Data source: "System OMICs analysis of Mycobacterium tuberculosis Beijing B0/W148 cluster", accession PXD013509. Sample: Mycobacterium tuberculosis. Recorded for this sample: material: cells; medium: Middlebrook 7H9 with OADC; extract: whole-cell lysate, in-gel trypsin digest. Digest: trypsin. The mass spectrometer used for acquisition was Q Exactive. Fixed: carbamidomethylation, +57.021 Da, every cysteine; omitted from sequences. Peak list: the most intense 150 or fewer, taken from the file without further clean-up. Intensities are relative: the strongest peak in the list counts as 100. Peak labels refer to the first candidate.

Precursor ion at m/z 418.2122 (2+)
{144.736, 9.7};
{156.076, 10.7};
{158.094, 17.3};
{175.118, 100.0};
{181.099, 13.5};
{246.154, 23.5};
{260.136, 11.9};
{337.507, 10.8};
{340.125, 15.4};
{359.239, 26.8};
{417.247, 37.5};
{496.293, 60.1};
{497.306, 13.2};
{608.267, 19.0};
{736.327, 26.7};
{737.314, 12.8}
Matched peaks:
175.118  y(1) +R
246.154  y(2) +A
359.239  y(3) +L
496.293  y(4) +H
340.125  b(3) +SDH
158.094  y(1)-NH3
Sequence: SDHHLAR
Estimated probability: 0.99
Modified residues: none
Elemental formula: C34H54N14O11
Theoretical neutral mass: 834.4096 Da
Mass error: +0.2 ppm
Backbone bonds with an ion: 4 of 6
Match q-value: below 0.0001
From protein: Probable methylmalonyl-CoA mutase small subunit (mutA, P9WJK7)
Organism: Mycobacterium tuberculosis
Order not shown by the fragments: S1-H3